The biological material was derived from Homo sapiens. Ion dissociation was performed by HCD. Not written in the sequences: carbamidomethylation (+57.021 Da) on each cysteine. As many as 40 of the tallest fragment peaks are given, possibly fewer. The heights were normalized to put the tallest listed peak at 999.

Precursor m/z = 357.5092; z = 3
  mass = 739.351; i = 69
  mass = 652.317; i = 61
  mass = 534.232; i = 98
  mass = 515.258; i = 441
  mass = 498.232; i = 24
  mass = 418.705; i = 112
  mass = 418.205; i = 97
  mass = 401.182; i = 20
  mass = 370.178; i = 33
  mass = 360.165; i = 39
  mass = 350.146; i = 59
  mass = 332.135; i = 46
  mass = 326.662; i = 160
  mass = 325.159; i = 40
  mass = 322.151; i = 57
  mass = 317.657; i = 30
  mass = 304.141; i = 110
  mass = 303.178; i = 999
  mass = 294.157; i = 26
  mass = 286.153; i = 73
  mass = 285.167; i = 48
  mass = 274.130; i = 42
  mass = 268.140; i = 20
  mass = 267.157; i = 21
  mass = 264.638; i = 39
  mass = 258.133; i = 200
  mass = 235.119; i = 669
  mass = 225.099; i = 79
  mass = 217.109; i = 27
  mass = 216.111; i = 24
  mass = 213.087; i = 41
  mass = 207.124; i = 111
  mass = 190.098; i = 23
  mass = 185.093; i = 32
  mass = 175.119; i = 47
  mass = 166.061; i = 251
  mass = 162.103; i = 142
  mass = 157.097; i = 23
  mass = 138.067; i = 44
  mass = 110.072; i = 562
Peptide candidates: {"PHPSHPDQR": "secure"}
Modified residues: none
Theoretical neutral mass: 1069.5053 Da
Explained intensity: 86%
Backbone bonds with an ion: 8 of 8
Species: Homo sapiens
Neutral mass: 1069.506 Da
Residues the ladder does not order: none
Fragment matches: y2 = 303.178, b2 = 235.119, imm H = 110.072, y4 = 515.258, y4++ = 258.133, y5++ = 326.662, y7++ = 418.705, a2 = 207.124, internal HPS-H2O = 304.141, internal PSHPD = 534.232, y3 = 418.205, internal SH = 225.099, y2-NH3 = 286.153, y6 = 739.351, y5 = 652.317, internal HPD = 350.146, internal HPS = 322.151, y2-H2O = 285.167, y1 = 175.119, internal PD = 213.087, y8+++ = 325.159, y6++ = 370.178, internal PS = 185.093, y5-H2O++ = 317.657, b2-H2O = 217.109, y4-NH3 = 498.232, internal PS-CO = 157.097, y3-NH3 = 401.182